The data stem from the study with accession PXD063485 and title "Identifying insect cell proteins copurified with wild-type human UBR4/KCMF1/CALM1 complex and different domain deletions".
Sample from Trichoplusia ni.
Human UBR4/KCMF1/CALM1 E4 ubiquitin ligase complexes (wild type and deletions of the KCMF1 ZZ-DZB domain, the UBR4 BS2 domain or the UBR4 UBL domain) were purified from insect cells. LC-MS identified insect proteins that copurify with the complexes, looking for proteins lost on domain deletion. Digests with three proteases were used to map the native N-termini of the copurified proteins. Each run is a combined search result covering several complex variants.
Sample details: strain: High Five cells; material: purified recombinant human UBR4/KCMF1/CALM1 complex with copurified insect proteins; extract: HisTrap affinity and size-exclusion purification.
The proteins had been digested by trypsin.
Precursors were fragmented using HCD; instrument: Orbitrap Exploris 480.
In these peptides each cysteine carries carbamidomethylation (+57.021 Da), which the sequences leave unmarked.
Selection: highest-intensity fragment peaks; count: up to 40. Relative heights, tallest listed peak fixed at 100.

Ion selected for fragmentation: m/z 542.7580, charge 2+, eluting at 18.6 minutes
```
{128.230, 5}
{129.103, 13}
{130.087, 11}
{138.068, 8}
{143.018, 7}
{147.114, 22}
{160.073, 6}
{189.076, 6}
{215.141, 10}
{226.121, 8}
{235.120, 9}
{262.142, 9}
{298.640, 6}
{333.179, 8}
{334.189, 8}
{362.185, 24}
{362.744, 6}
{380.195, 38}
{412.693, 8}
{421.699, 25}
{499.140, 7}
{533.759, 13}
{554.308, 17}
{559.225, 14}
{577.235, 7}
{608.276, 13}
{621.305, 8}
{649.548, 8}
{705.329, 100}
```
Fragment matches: 705.329 is y7, 380.195 is b3, 421.699 is y8(2+), 362.185 is b3-18, 147.114 is y1, 559.225 is internal PSGMAD, 533.759 is prec-18(2+), 608.276 is y6, 129.103 is y1-18, 130.087 is y1-17, 215.141 is a2, 262.142 is y2, 235.120 is internal HP, 333.179 is y3, 412.693 is y8-18(2+), 621.305 is b6
Candidate: ELHPSGMADK (almost certain)
Chemical formula: C45H73N13O16S
Error: -0.4 ppm
From protein: Calsyntenin-1 (LOC113495942, A0A7E5VQW4)
Protein's organism: Trichoplusia ni
Measured neutral mass: 1083.501 Da